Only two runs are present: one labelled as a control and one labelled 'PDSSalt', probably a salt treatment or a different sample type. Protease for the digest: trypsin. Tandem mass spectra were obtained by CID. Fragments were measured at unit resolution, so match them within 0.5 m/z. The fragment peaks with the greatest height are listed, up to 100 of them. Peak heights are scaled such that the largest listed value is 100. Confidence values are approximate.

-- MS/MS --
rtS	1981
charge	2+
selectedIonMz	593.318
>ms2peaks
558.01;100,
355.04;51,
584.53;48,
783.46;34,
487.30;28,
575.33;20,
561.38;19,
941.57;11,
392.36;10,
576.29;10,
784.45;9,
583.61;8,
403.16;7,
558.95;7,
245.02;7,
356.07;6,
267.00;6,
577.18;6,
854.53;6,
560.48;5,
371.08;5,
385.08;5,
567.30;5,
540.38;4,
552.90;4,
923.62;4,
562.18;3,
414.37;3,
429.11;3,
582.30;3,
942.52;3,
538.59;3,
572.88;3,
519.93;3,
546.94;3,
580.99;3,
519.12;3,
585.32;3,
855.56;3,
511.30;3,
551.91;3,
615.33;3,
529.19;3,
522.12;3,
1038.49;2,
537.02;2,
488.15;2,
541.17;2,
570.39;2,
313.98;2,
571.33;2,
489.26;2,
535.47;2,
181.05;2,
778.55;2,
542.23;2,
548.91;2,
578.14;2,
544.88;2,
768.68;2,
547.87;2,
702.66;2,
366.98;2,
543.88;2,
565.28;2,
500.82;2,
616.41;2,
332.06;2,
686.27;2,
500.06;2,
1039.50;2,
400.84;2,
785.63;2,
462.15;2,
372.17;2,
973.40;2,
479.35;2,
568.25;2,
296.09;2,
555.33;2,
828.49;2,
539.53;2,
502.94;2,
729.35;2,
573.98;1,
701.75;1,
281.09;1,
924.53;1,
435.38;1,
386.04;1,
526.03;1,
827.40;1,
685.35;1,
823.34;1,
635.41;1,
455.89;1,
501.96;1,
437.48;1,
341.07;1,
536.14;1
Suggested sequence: M[Oxidation]PSAPAGAGALVK - 99%
Modifications: oxidation on M1
Formula: C51H88N14O16S
Calculated mass: 1184.6223 Da
Explained intensity: 33%
Bonds covered: 6 of 12
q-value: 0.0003
Observed mass: 1184.621 Da
Peak annotations:
ion	m/z
b(2)+	245.02
b(4)-H2O+	385.08
b(4)-H2O+ isotope	386.04
y(9)++	392.36
b(4)+	403.16
y(5)+	487.30
y(5)+ isotope	488.15
y(6)-H2O+	540.38
p-H2O++	584.53
y(7)+	615.33
y(9)+	783.46
y(9)+ isotope	784.45
y(10)+	854.53
y(10)+ isotope	855.56
y(11)-H2O+	923.62
y(11)+	941.57
y(11)+ isotope	942.52
y(12)+	1038.49